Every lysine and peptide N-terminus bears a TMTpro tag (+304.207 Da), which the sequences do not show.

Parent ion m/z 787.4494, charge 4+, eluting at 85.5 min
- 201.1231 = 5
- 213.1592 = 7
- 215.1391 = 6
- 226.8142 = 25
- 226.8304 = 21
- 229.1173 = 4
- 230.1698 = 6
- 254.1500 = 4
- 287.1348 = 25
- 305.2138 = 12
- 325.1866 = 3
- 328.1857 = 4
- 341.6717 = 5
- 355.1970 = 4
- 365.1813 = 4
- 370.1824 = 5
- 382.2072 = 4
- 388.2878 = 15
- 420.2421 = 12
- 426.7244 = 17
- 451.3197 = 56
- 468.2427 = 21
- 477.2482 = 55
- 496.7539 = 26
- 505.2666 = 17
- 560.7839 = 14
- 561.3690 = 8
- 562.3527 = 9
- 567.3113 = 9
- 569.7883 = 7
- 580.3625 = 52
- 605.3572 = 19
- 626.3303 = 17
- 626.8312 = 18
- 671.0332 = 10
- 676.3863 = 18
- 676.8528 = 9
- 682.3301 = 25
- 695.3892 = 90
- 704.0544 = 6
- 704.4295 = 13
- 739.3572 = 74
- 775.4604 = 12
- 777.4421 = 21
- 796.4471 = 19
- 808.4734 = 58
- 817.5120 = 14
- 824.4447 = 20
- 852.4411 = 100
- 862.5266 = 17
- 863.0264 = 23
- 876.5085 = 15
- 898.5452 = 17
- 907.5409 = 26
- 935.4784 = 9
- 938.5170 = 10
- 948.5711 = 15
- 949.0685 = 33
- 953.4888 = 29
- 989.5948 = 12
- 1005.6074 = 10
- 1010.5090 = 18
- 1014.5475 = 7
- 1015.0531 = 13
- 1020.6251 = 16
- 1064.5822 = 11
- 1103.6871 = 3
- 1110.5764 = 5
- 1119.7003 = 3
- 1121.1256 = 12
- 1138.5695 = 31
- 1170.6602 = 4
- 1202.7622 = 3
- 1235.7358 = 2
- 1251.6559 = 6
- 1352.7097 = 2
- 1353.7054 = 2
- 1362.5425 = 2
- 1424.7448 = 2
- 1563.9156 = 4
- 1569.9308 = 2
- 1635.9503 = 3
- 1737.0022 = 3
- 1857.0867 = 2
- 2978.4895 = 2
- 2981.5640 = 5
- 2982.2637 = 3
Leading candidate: DFDGLTGQLTAGKDVLVLDEK
Match confidence: confident, 99%
Theoretical neutral mass: 3145.7692 Da
Error: -0.2 ppm
Cleavages seen: 18 of 20
Protein's organism: Bdellovibrio bacteriovorus
Residues whose order the peaks leave open: G12-D14
Fragment ions:
451.3197 → y1
580.3625 → y2
695.3892 → y3
808.4734 → y4
907.5409 → y5
1020.6251 → y6
1119.7003 → y7
862.5266 → y10++
948.5711 → y12++
420.2421 → b1
567.3113 → b2
682.3301 → b3
739.3572 → b4
852.4411 → b5
953.4888 → b6
1010.5090 → b7
1138.5695 → b8
1251.6559 → b9
1352.7097 → b10
1014.5475 → b14++
562.3527 → y2-H2O
935.4784 → b6-H2O
824.4447 → a5
1110.5764 → a8
201.1231 → int LD-CO
213.1592 → int VL
215.1391 → int LT
229.1173 → int LD
287.1348 → int TGQ
328.1857 → int DVL
561.3690 → int AGK
605.3572 → int GKD
704.4295 → int GKDV
305.2138 → whole tag
863.0264 → y10++ M+1
949.0685 → y12++ M+1
1015.0531 → b14++ M+1
1353.7054 → b10 M+1

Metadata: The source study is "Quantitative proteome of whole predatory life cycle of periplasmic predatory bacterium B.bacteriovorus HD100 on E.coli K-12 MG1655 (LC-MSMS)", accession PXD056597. Material from Bdellovibrio bacteriovorus HD100 was analysed. Proteins were cut into peptides with trypsin. Instrument used: Orbitrap Fusion Lumos.